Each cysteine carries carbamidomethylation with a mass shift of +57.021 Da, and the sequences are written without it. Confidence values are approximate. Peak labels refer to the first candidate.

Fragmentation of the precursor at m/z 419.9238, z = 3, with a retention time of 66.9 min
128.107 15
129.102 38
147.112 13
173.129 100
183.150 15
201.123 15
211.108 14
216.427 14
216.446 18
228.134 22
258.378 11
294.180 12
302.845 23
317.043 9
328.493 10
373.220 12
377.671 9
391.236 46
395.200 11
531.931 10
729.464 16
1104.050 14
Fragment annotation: 147.112 [y1] | 294.180 [y2] | 391.236 [y3] | 729.464 [y6] | 201.123 [b2] | 129.102 [y1-H2O] | 373.220 [y3-H2O] | 173.129 [a2] | 228.134 [int IN]
Leading candidate: SLINTPIKPFK (very strong, 99%)
Mods: none | Elemental formula: C60H100N14O15 | Theoretical neutral mass: 1256.7493 Da | Share of listed intensity explained: 61% | Protein: Alkyl hydroperoxide reductase C (ahpC, B4ETU3) | Protein's organism: Proteus mirabilis | Measured neutral mass: 1256.750 Da

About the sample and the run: Species in the dataset: Candida albicans and Proteus mirabilis HI4320. Recorded for this sample: strain: HI4320; medium: KBM cell culture medium; treatment: none (unconditioned medium); time: 5 h. Digestion: trypsin. MS used: Q Exactive HF.